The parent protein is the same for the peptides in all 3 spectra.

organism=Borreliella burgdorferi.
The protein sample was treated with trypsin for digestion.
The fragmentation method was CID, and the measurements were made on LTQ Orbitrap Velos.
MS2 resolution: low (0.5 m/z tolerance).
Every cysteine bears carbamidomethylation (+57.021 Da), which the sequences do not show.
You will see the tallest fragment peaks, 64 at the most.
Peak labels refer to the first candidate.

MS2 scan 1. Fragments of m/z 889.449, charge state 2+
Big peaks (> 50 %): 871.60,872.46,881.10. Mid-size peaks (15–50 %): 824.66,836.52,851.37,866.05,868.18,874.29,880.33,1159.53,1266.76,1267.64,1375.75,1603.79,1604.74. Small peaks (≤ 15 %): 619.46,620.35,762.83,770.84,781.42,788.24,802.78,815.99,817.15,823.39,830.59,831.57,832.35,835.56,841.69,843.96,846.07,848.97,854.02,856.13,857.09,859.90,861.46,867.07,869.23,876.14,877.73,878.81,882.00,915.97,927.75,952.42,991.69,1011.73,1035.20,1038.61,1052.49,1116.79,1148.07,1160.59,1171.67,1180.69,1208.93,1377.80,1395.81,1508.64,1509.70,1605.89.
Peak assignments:
619.46: y_5
835.56: y_7
1266.76: y_12
1395.81: y_13
1508.64: y_14
830.59: b_8
1159.53: b_11
1375.75: b_13
1603.79: b_15
880.33: precursor-H2O++
1160.59: b_11 isotope
1267.64: y_12 isotope
1509.70: y_14 isotope
1604.74: b_15 isotope
Match: IRIESSSGLSESEIDR
Posterior probability: 99%

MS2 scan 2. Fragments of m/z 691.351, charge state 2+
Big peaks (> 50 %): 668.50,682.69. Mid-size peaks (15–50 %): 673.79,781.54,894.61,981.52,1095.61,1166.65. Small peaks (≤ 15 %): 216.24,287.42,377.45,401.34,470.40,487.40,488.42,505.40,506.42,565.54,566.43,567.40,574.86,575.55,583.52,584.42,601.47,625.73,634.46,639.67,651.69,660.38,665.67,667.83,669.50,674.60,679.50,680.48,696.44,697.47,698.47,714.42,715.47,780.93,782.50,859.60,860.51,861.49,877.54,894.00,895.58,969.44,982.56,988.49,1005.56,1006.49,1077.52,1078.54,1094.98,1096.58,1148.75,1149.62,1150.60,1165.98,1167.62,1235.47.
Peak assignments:
377.45: y_3
505.40: y_4
668.50: y_5
781.54: y_6
894.61: y_7
981.52: y_8
1095.61: y_9
1166.65: y_10
634.46: y_11++
216.24: b_2
287.42: b_3
401.34: b_4
601.47: b_6
714.42: b_7
1005.56: b_9
487.40: y_4-H2O
1148.75: y_10-H2O
1149.62: y_10-NH3
470.40: b_5-H2O
583.52: b_6-H2O
696.44: b_7-H2O
697.47: b_7-NH3
859.60: b_8-H2O
860.51: b_8-NH3
988.49: b_9-NH3
682.69: precursor-H2O++
506.42: y_4 isotope
669.50: y_5 isotope
698.47: b_7-NH3 isotope
715.47: b_7 isotope
782.50: y_6 isotope
861.49: b_8-NH3 isotope
895.58: y_7 isotope
982.56: y_8 isotope
1006.49: b_9 isotope
1096.58: y_9 isotope
1150.60: y_10-NH3 isotope
1167.62: y_10 isotope
Match: NTANSLIYQTEK
Posterior probability: 99%

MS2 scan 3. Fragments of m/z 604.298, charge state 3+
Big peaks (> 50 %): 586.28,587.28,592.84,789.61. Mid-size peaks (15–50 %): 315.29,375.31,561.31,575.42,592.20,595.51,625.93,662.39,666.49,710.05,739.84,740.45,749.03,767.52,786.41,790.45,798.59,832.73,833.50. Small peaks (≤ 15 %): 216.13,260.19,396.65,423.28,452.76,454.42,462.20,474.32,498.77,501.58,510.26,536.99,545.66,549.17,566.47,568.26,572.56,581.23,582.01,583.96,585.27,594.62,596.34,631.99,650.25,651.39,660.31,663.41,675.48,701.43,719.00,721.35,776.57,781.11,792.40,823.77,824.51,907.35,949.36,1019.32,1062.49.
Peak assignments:
260.19: y_2
375.31: y_3
474.32: y_4
561.31: y_5
662.39: y_6
790.45: y_7
452.76: y_8++
510.26: y_9++
545.66: y_10++
581.23: y_11++
631.99: y_12++
675.48: y_13++
749.03: y_14++
798.59: y_15++
216.13: b_2
315.29: b_3
462.20: b_4
650.25: b_6
721.35: b_7
792.40: b_8
396.65: b_8++
907.35: b_9
454.42: b_9++
575.42: b_11++
625.93: b_12++
719.00: b_14++
776.57: b_15++
789.61: y_15-H2O++
566.47: b_11-H2O++
660.31: b_13-H2O++
710.05: b_14-H2O++
767.52: b_15-H2O++
823.77: b_16-H2O++
663.41: y_6 isotope
Match: SQVFSTAADNQTSVDIK
Posterior probability: 99%

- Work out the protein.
  Chaperone protein DnaK (dnaK, P0C922).

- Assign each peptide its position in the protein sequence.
  SQVFSTAADNQTSVDIK (418-434), IRIESSSGLSESEIDR (494-509), NTANSLIYQTEK (532-543).

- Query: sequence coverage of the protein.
  They account for 45 of the protein's 635 residues (7%).